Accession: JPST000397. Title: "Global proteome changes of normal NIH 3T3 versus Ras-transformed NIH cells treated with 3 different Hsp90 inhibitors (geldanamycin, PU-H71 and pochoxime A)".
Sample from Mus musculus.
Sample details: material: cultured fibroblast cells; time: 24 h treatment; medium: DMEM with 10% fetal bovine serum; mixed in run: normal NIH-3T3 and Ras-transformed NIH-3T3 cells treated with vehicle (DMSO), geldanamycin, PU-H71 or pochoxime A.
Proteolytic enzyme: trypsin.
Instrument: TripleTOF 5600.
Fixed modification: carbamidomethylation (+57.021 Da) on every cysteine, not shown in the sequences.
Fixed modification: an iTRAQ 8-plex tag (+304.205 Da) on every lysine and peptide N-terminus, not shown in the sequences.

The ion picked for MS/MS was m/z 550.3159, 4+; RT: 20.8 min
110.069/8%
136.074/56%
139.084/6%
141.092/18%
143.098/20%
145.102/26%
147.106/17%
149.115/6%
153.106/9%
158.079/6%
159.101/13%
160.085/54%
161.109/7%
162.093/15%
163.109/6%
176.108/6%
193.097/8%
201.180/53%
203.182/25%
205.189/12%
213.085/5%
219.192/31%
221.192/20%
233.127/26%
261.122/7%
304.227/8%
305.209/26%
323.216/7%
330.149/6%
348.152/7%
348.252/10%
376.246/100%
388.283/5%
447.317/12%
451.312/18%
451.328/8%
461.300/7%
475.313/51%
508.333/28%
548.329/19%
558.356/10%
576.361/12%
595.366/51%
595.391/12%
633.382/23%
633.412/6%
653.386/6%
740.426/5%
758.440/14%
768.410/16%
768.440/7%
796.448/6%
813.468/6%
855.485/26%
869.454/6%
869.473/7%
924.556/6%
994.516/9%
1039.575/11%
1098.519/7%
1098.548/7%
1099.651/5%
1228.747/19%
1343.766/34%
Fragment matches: 451.312 -> y1+ +K | 508.333 -> y2+ +G | 595.366 -> y3+ +S | 758.440 -> y4+ +Y | 855.485 -> y5+ +P | 376.246 -> b1+ +A | 475.313 -> b2+ +V | 576.361 -> b3+ +T | 633.382 -> b4+ +G | 796.448 -> b5+ +Y | 1228.747 -> b6+ +K | 1343.766 -> b7+ +D | 740.426 -> y4-H2O+ | 558.356 -> b3-H2O+ | 348.252 -> a1+ | 447.317 -> a2+ | 213.085 -> DP internal | 233.127 -> PY-CO internal | 261.122 -> PY internal | 348.152 -> PYS internal | 548.329 -> KD internal | 653.386 -> GYK internal | 768.410 -> GYKD internal | 136.074 -> imm Y | 305.209 -> intact tag
Suggested sequence: AVTGYKDPYSGK
Probability correct: 0.99
Could also be: none found
PTMs: only the fixed ones | Chemical formula: C79[13C]21H160N23[15N]3O28 | Error: -7.5 ppm | Bond coverage: 11 of 11 | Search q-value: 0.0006 | Source protein: Plectin (Plec, Q9QXS1) | Location: 4154-4165 | Organism: Mus musculus | Measured neutral mass: 2197.234 Da